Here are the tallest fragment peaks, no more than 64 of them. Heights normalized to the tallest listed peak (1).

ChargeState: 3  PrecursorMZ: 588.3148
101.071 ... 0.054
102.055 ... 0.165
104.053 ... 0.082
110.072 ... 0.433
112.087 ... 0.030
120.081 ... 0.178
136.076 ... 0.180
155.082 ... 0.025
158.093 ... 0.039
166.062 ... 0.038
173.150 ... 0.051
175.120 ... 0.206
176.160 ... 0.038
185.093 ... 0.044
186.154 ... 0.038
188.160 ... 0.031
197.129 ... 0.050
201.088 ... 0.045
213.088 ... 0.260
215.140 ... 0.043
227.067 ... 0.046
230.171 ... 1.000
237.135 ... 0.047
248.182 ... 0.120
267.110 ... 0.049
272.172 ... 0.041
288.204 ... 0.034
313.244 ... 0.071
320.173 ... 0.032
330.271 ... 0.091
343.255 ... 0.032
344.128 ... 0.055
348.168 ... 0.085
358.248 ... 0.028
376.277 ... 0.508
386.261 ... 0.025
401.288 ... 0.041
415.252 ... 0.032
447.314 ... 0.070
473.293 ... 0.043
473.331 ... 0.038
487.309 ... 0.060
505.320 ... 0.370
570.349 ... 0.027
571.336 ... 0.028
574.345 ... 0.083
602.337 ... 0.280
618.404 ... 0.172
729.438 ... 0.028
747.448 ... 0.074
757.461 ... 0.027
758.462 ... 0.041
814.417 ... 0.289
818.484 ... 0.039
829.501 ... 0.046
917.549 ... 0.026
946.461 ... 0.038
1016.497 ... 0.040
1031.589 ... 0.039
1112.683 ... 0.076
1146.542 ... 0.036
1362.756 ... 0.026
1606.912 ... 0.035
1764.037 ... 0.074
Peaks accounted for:
y1 376.277
y2 505.320
y3 618.404
y4 747.448
y5 818.484
b3 602.337
b5 814.417
b7 1016.497
y2-H2O 487.309
y4-H2O 729.438
b2-H2O 227.067
a1 102.055
a3 574.345
internal PDM 344.128
internal DK[TMT6plex]P 570.349
immonium M 104.053
cleaved tag 230.171
Best candidate: [Acetyl]-SDK[TMT6plex]PDMAEIEK[TMT6plex] 0.99
Mods: acetylation on the N-terminus, a TMT 6/10/11-plex tag on K3 and a TMT 6/10/11-plex tag on K11
Molecular formula: C70[13C]8H129N15[15N]2O26S
Share of listed intensity explained: 51%
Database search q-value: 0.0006
Protein: Thymosin beta-4 (TMSB4X, P62328)
Species: Homo sapiens
Residues whose order the peaks leave open: S1-K3, P4-D5

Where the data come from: The sample was prepared from Homo sapiens. Recorded for this sample: strain: iPSC line with NKX2-1 GFP and SFTPC tdTomato reporters; material: iPSC-derived alveolar epithelial type 2 cells; genotype: doxycycline-inducible KRAS G12D in AAVS1; extract: whole proteome; tmt mix: doxycycline vs vehicle. Proteins were cut into peptides with trypsin. Measured on Q Exactive HF-X. Multiply charged fragments may be listed at their singly charged m/z, since the data were charge-deconvoluted.